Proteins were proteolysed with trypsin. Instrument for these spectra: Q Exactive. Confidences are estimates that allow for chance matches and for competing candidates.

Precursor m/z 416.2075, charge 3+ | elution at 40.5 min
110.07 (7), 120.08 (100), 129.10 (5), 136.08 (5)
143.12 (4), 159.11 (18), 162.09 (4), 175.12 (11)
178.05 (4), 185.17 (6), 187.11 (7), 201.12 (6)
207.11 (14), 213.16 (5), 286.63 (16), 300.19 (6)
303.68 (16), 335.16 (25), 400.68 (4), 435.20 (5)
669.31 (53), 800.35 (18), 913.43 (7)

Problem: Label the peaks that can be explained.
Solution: H immonium 110.07, F immonium 120.08, internal-SV-CO 159.11, y1 175.12, internal-VL-CO 185.17, internal-SV 187.11, a2 207.11, internal-VL 213.16, y4++ 286.63, internal-SVL 300.19, y5++ 335.16, y6++ 400.68, y3 435.20, y5 669.31, y6 800.35, y7 913.43

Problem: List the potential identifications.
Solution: FSVLMPHMER
Certainty: near certain

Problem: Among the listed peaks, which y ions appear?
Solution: y1, y3, y4, y5, y6 and y7.